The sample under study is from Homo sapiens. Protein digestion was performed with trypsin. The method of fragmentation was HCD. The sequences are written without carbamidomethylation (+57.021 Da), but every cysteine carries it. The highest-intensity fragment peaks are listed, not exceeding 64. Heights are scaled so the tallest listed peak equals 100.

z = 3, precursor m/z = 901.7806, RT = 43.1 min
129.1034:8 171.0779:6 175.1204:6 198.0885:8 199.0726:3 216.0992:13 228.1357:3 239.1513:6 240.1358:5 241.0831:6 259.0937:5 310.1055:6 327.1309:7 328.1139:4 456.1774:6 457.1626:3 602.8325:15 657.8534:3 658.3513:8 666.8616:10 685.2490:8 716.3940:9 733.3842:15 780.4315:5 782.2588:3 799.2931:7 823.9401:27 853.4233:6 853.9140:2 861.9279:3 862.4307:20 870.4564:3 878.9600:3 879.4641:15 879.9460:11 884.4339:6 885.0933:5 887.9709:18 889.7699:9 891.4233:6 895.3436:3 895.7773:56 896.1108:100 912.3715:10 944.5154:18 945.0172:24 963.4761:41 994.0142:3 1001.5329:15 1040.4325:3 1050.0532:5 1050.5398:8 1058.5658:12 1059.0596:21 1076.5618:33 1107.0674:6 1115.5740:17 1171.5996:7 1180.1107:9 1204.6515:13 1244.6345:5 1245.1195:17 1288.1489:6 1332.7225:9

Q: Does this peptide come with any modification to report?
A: None.

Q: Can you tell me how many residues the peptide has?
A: 23 residues long.

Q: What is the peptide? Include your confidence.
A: QSEENNNLQSQVQKLTEENTTLR, 0.99

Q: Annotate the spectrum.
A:
896.11 → precursor-NH3+++
895.78 → precursor-H2O+++
963.48 → y8
1076.56 → y9
823.94 → y14++
945.02 → y16++ isotope
1059.06 → y18++ isotope
862.43 → y7
944.52 → y16++
887.97 → y15++
1115.57 → y19++
733.38 → y6
602.83 → y10++
1001.53 → y17++
879.46 → y15-NH3++
1204.65 → y10
216.10 → b2
1058.57 → y18++
666.86 → y11++
912.37 → b8-NH3
1332.72 → y11
716.39 → y12++
1180.11 → y20++
658.35 → y11-NH3++
198.09 → b2-H2O
685.25 → b6-NH3
799.29 → b7-NH3
327.13 → b3-H2O
1171.60 → y20-NH3++
1107.07 → y19-NH3++
241.08 → int(EE-H2O)
175.12 → y1
456.18 → b4-H2O
1288.15 → y22++
1050.05 → y18-NH3++
259.09 → int(EE)
780.43 → y13++
1244.63 → y21++
328.11 → b3-NH3
878.96 → y15-H2O++
1040.43 → b9-NH3
657.85 → y11-H2O++
457.16 → b4-NH3
228.14 → int(NL)
199.07 → b2-NH3
861.93 → b15-H2O++

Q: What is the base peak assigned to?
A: The peak at m/z 896.1108 belongs to precursor-NH3+++, i.e. the whole peptide after loss of ammonia.

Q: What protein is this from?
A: Retrotransposon-derived protein PEG10 (PEG10, Q86TG7), residues 23 to 45.